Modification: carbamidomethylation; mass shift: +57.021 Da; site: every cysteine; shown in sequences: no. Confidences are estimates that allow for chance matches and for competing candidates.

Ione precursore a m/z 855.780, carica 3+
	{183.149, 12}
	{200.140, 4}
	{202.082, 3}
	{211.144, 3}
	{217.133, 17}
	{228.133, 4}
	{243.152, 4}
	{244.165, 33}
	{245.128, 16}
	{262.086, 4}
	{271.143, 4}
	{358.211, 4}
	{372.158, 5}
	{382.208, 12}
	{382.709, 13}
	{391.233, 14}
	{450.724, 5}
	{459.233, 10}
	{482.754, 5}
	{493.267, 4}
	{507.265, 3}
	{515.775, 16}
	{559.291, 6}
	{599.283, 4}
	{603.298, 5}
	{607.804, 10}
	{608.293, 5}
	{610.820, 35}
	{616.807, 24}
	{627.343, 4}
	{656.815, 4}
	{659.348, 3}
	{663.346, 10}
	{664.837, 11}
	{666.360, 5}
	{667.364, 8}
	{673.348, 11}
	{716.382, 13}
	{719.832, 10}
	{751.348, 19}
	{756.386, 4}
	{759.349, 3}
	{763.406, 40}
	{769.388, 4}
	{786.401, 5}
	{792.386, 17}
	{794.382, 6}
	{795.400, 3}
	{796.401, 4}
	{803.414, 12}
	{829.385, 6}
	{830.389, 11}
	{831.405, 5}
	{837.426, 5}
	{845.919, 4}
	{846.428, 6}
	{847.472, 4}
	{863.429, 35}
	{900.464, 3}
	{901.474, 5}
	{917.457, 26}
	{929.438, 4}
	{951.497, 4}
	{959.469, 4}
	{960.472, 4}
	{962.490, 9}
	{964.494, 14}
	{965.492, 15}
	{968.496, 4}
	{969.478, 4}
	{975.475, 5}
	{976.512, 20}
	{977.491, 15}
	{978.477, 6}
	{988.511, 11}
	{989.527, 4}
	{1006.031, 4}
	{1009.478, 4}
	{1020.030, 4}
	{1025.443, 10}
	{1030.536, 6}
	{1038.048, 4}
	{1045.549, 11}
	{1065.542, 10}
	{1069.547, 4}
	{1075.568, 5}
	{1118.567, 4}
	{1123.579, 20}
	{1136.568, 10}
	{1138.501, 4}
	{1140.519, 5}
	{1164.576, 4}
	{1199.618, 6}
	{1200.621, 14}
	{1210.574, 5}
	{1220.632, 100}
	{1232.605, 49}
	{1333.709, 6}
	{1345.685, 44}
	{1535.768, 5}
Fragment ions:
internal LP-CO	183.149
internal NI-CO	200.140
internal SN	202.082
internal LP	211.144
internal PF-CO	217.133
internal NI	228.133
y2	244.165
internal PF	245.128
internal LPF	358.211
y3	391.233
b9-NH3(2+)	450.724
b9(2+)	459.233
b10-NH3(2+)	507.265
b10(2+)	515.775
b11(2+)	559.291
b6	603.298
b12-H2O(2+)	607.804
b12-NH3(2+)	608.293
y11(2+)	610.820
b12(2+)	616.807
y6	663.346
b13-NH3(2+)	664.837
y12(2+)	667.364
b13(2+)	673.348
b7	716.382
y7	792.386
b15(2+)	795.400
b8	803.414
y8	863.429
b9	917.457
y9	976.512
b10	1030.536
y10	1123.579
y23-H2O(2+)	1200.621
y11	1220.632
b12	1232.605
y12	1333.709
b13	1345.685
y14	1535.768
Assignment: FRGNGALSNISDLPFLAENSAFPK
Estimated confidence: 90%
Alternative assignments: none
Mods: none
Explained intensity: 61%

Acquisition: The analysed material came from Homo sapiens. Sample details: strain: U2OS; treatment: untreated; time: 0 h; extract: His10-SUMO-2 conjugate purification (denaturing). The enzyme used for digestion was trypsin. Fragmentation = HCD.